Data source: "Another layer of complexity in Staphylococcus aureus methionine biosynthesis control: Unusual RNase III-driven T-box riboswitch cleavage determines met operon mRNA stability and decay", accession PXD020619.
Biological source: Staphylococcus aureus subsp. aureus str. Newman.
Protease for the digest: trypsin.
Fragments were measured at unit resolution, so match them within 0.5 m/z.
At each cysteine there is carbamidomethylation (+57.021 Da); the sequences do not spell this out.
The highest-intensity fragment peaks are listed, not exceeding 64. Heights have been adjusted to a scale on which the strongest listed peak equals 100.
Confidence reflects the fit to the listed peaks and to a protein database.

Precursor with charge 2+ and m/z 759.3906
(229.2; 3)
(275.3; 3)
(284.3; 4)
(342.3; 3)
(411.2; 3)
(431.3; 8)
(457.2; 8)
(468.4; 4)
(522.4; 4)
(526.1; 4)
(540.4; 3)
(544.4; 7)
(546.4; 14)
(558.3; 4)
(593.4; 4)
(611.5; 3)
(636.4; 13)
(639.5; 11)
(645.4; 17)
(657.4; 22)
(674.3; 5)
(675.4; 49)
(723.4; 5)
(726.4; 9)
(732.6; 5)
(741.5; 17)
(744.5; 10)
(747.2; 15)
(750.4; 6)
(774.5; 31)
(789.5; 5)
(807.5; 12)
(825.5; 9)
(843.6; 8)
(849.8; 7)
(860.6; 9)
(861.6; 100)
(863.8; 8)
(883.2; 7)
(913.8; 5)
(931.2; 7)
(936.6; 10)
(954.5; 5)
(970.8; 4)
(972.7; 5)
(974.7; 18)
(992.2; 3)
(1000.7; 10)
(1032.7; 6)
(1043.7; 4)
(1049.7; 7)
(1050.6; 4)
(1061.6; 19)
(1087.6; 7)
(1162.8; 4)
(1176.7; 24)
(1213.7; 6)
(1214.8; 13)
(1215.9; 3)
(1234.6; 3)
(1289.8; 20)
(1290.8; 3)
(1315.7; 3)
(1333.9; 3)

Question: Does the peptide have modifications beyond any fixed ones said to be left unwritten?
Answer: Yes, it has a heavy SILAC label on R13.

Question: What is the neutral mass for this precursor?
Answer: 1516.767 Da, which is the difference m/z − 1.00728 multiplied by 2.

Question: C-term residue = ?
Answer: R (arginine).

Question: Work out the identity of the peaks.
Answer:
mz,ion
284.3,y(2) +VR[+10.0083]
431.3,y(3) +F
546.4,y(4) +D
675.4,y(5) +E
774.5,y(6) +V
861.6,y(7) +S
974.7,y(8) +L
1061.6,y(9) +S
1176.7,y(10) +D
1289.8,y(11) +L
645.4,y(11)++
229.2,b(2) +VE
342.3,b(3) +L
457.2,b(4) +D
544.4,b(5) +S
744.5,b(7) +LS
843.6,b(8) +V
972.7,b(9) +E
1087.6,b(10) +D
1234.6,b(11) +F
1333.9,b(12) +V
1043.7,y(9)-H2O
636.4,y(11)-H2O++
639.5,b(6)-H2O
726.4,b(7)-H2O
825.5,b(8)-H2O
954.5,b(9)-H2O
1315.7,b(12)-H2O
657.4,b(6) or y(5)-H2O
750.4,prec-H2O++
1290.8,y(11) 13C

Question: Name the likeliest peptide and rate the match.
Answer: VELDSLSVEDFVR[+10.0083], probability 99%

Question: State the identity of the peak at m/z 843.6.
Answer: Identity of m/z 843.6: b(8) - the first 8 residues (VELDSLSV), charge 1+.

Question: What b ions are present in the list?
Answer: b2, b3, b4, b5, b7, b8, b9, b10, b11 and b12.